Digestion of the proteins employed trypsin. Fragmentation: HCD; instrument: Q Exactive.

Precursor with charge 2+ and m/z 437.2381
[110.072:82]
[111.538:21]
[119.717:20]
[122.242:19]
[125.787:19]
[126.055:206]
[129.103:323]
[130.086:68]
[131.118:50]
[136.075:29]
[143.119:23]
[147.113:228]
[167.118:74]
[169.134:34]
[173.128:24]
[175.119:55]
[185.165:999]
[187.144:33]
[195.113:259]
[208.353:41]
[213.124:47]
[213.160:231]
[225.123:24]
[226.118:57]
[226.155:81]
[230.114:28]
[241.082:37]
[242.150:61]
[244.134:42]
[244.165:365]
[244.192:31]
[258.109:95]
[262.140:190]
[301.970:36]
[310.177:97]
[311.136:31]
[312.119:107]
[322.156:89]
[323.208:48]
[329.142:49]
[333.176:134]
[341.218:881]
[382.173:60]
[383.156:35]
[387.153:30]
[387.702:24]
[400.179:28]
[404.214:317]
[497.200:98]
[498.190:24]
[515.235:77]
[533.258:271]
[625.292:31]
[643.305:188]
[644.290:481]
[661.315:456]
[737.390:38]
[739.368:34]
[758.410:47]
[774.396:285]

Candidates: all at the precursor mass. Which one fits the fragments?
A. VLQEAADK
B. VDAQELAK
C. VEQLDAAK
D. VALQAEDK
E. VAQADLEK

Option A.

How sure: firm
Marked peaks: 185.165 = a2+ | 341.218 = b3+ | 644.290 = y6-NH3+ | 661.315 = y6+ | 129.103 = y1-H2O+ | 404.214 = y4+ | 774.396 = y7+ | 533.258 = y5+ | 213.160 = b2+ | 147.113 = y1+ | 262.140 = y2+ | 643.305 = y6-H2O+ | 333.176 = y3+ | 258.109 = int. QE | 322.156 = y6-H2O++ | 130.086 = y1-NH3+ | 242.150 = int. LQ | 323.208 = b3-H2O+ | 387.153 = int. EAAD | 230.114 = int. QE-CO | 387.702 = y7++